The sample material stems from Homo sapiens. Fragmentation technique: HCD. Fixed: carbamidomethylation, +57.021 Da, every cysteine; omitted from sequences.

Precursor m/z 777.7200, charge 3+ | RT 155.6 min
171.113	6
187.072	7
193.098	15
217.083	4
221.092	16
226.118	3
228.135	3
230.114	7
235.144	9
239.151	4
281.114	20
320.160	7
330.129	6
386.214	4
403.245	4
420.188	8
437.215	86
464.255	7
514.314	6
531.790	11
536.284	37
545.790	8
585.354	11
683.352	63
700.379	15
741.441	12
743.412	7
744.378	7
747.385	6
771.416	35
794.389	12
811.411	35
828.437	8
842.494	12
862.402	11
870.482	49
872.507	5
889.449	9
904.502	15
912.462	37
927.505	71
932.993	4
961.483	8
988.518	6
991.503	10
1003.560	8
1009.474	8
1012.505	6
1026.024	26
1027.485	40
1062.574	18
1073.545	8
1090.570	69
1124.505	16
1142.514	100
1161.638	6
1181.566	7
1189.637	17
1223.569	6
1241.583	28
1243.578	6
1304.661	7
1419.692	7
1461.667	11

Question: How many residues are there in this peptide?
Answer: It has 20 residues.

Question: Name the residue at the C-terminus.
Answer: Aspartate, D.

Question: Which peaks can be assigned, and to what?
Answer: 171.11 -> int AV, 187.07 -> b2, 193.10 -> int GY-28, 217.08 -> int DT, 221.09 -> int GY, 228.14 -> int AVG, 230.11 -> int TQ, 281.11 -> y2, 320.16 -> int VGY, 330.13 -> int VDD, 386.21 -> b7^2+, 403.25 -> int FVR, 420.19 -> y3-17, 437.22 -> y3, 464.26 -> b9^2+, 514.31 -> int PRFI, 536.28 -> y4, 545.79 -> b10^2+, 585.35 -> int PRFIA, 683.35 -> y5, 700.38 -> b6, 771.42 -> b7, 794.39 -> y6-17, 811.41 -> y6, 842.49 -> a8, 870.48 -> b8, 912.46 -> y7, 927.51 -> b9, 1009.47 -> y8-18, 1026.02 -> b18^2+, 1027.49 -> y8, 1062.57 -> a10, 1073.55 -> b10-17, 1090.57 -> b10, 1124.51 -> y9-18, 1142.51 -> y9, 1161.64 -> a11, 1189.64 -> b11, 1223.57 -> y10-18, 1241.58 -> y10, 1304.66 -> b12, 1419.69 -> b13, 1461.67 -> y12

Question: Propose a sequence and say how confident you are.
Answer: GEPRFIAVGYVDDTQFVRFD
Certainty: firm
Other candidates: none found

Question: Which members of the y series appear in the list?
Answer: y2, y3, y4, y5, y6, y7, y8, y9, y10 and y12.